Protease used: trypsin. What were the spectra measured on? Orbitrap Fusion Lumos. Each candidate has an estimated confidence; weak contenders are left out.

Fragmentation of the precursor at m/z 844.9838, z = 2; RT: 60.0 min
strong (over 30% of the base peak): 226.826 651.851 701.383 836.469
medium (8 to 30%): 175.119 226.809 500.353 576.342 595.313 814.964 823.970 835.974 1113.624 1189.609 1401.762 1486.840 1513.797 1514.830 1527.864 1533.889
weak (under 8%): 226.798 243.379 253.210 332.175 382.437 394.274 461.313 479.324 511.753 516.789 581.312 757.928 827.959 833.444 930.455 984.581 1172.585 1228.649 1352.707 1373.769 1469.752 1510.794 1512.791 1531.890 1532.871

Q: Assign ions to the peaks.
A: 836.47: p-NH3++, 651.85: b8++, 701.38: b9++, 595.31: b7++, 500.35: y4, 835.97: p-H2O++, 1189.61: b7, 175.12: y1, 1113.62: y9, 1401.76: b9, 576.34: b2, 1228.65: y10, 1373.77: a9, 1172.59: b7-NH3, 984.58: y8, 461.31: b1, 833.44: b4, 930.46: b5-NH3, 757.93: b10++

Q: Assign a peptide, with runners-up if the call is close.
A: {"[TMTpro]-RDEQNLELVLR": "99%"}